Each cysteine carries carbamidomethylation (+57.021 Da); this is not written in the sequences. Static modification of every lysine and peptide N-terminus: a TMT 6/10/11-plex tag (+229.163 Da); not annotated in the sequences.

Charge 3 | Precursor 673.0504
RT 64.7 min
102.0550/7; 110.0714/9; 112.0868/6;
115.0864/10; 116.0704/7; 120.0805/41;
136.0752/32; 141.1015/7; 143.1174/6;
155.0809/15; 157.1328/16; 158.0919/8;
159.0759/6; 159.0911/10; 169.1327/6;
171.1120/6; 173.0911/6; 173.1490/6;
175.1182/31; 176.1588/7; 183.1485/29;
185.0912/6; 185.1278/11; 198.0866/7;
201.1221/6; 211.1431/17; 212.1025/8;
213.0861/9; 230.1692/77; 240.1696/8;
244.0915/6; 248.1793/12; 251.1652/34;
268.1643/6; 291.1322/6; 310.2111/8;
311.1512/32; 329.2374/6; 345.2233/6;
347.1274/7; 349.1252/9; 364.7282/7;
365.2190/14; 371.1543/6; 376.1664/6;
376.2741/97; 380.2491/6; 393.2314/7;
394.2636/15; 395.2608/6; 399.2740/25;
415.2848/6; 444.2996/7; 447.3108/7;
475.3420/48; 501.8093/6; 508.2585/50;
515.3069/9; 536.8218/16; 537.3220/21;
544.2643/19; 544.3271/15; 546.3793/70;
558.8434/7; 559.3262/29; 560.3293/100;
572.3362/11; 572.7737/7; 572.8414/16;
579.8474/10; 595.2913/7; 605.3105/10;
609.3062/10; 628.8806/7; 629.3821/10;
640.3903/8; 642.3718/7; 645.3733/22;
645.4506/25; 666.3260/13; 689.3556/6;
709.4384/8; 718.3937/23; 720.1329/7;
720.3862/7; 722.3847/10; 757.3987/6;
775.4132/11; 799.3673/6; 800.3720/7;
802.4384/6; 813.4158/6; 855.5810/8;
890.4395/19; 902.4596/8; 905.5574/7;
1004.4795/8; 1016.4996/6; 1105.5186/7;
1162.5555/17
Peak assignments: [(136.0752, "imm Y"), (230.1692, "cleaved tag"), (268.1643, "internal-PLG"), (310.2111, "internal-PLV"), (376.2741, "y1"), (393.2314, "b1"), (475.3420, "y2"), (508.2585, "b2"), (546.3793, "y3"), (605.3105, "b3"), (645.4506, "y4"), (718.3937, "b4"), (757.3987, "b5-H2O"), (775.4132, "b5"), (855.5810, "y6"), (890.4395, "b6"), (1004.4795, "b7"), (1162.5555, "b9")]
Proposed peptide: YDPLGDNTGPLVAVK
Reliability: confident, 99%
PTMs: only the fixed ones; Intensity explained: 35%; Cleavages seen: 12 of 14

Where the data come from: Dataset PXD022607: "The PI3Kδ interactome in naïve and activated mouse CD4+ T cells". This one is from Mus musculus. Sample details: material: CD4+ T cell blasts; extract: streptavidin affinity purification; mixed: p110δ-AviTag vs control pull-down, unstimulated vs TCR-stimulated. The enzyme used for digestion was trypsin. Recorded with HCD fragmentation (instrument: Q Exactive Plus).